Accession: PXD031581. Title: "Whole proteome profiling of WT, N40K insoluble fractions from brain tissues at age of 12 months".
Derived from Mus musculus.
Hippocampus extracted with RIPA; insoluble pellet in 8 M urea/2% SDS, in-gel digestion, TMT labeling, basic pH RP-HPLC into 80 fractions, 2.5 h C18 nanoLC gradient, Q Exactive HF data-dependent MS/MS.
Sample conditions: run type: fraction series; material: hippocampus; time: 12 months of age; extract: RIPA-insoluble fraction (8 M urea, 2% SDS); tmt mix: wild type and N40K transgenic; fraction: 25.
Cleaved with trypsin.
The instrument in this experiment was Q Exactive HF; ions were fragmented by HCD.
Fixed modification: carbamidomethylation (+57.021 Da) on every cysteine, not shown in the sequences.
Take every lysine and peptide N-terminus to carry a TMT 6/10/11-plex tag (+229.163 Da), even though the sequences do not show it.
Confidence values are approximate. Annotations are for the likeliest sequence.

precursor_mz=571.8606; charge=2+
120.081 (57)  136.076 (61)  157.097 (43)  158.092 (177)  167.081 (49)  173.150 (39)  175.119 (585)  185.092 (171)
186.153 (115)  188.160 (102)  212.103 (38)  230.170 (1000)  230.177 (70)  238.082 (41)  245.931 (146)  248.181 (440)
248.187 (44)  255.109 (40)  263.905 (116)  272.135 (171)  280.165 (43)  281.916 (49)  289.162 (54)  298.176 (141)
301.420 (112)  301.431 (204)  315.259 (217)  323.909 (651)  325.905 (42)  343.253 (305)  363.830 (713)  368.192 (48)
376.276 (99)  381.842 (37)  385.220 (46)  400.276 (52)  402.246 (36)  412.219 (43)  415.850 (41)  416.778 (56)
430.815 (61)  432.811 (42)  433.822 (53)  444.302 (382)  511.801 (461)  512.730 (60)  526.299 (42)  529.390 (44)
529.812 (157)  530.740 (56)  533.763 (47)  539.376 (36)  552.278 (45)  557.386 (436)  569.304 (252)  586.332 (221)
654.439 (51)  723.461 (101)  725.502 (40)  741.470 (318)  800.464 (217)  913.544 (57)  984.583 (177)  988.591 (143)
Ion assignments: y1 175.119; y2 289.162; y3 402.246; y5 586.332; y7 800.464; b1 343.253; b2 444.302; b3 557.386; b4 654.439; b5 741.470; y1-NH3 158.092; y2-NH3 272.135; y3-NH3 385.220; y5-NH3 569.304; b3-H2O 539.376; b5-H2O 723.461; a1 315.259; a3 529.390; int. LPS-H2O 280.165; int. LPS 298.176; int. PSIN 412.219; cleaved tag 230.170
Candidate peptides: {"ITLPSINR": "99%"}
Modified residues: only the fixed ones
Molecular formula: C48[13C]4H92N13[15N]O14
Precursor mass error: +3.9 ppm
Cleavages seen: 7 of 7
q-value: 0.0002
Protein: Triacylglycerol hydrolase DDHD2 (Ddhd2, Q80Y98)
Residues: 288-295
Precursor neutral mass: 1141.707 Da
Order not fixed by the main ion series: none